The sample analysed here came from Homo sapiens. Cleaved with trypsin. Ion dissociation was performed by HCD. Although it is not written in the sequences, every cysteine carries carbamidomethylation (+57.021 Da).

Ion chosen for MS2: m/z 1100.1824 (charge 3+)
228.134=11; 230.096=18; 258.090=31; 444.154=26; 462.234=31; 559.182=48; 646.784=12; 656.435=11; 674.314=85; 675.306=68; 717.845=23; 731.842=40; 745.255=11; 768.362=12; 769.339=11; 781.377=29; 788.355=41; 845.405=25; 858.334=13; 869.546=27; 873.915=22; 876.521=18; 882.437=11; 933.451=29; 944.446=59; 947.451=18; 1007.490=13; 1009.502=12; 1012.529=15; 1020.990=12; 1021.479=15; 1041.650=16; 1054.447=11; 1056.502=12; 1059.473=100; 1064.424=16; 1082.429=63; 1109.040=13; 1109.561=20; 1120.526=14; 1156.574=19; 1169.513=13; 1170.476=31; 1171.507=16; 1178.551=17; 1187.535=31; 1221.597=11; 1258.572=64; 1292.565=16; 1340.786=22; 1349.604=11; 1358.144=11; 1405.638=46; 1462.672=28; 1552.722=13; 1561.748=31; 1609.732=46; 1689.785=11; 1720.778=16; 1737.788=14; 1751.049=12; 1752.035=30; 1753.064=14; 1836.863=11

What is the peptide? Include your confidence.
- PCGEDWLSHPLGIVQGFFAQN[+0.9840]GVNPDWEK (confidence 99%)

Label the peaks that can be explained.
y9 = 1059.473 | y5 = 674.314 | b12++ = 675.306 | y11 = 1258.572 | b9 = 1082.429 | y8 = 944.446 | b5 = 559.182 | y14 = 1609.732 | y12 = 1405.638 | y6 = 788.355 | b13++ = 731.842 | y10 = 1187.535 | b14 = 1561.748 | b2 = 258.090 | y3 = 462.234 | b14++ = 781.377 | b13 = 1462.672 | b4 = 444.154 | b15++ = 845.405 | b16++ = 873.915 | a2 = 230.096 | b17++ = 947.451 | b11 = 1292.565 | y15-NH3 = 1720.778 | b9-H2O = 1064.424 | b20++ = 1120.526 | y15 = 1737.788 | y13 = 1552.722 | y20++ = 1109.040 | y10-H2O = 1169.513 | b7 = 858.334 | b19++ = 1056.502 | b11++ = 646.784 | b18++ = 1020.990 | b6 = 745.255 | b15 = 1689.785 | b12 = 1349.604 | a9 = 1054.447 | y16 = 1836.863 | internal VQ = 228.134

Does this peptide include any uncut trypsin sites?
Missed cleavages: none.

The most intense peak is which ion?
The ion y9 gives the peak at m/z 1059.473; it corresponds to the last 9 residues (NGVNPDWEK), charge 1+.

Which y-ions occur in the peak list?
y3, y5, y6, y8, y9, y10, y11, y12, y13, y14, y15, y16 and y20.